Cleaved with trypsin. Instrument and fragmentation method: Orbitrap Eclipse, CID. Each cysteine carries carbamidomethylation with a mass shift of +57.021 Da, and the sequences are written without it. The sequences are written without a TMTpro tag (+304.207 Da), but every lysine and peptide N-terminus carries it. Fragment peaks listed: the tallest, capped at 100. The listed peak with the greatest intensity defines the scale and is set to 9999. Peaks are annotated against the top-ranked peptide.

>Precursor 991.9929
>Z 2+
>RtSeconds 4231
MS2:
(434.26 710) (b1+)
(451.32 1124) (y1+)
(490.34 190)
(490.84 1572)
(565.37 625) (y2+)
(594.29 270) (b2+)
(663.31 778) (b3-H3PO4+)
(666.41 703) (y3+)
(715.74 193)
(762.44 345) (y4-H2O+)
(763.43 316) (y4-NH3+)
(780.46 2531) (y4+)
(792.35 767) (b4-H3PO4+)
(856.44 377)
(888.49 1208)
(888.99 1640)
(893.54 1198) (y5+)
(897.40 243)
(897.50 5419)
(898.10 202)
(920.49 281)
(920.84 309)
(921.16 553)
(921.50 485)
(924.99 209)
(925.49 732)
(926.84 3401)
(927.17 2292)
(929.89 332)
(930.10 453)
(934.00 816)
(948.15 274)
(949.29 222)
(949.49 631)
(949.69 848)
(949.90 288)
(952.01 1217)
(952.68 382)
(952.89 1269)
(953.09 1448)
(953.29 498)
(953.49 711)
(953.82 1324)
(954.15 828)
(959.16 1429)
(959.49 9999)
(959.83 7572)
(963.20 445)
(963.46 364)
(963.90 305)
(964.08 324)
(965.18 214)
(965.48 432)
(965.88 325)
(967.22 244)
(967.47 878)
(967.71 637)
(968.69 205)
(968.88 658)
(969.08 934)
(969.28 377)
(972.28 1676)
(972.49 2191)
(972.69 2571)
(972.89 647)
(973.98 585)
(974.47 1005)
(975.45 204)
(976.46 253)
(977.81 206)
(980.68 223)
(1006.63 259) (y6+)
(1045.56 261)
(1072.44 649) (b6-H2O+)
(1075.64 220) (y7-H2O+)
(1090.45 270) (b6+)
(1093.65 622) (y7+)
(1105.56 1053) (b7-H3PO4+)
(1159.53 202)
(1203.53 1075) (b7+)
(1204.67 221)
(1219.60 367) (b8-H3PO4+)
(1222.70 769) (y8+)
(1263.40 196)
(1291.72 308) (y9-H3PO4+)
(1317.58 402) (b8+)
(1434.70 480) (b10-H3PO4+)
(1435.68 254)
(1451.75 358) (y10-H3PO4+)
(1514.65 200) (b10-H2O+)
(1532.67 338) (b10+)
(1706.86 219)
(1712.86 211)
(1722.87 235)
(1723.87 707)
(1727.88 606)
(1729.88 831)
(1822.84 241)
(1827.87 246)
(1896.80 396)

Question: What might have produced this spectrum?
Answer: ECS(ph)ESLINTNK
Reliability: 99%
Alternatives: -

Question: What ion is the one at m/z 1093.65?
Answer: Identity of m/z 1093.65: y7+ - the last 7 residues (SLINTNK), charge 1+.

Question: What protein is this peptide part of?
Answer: CCR4-NOT transcription complex subunit 1, putative (PF3D7_1103800, Q8IIW4), residues 1935 to 1945.

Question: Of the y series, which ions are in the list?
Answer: y1, y2, y3, y4, y5, y6, y7 and y8.

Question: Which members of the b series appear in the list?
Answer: b1, b2, b6, b7, b8 and b10.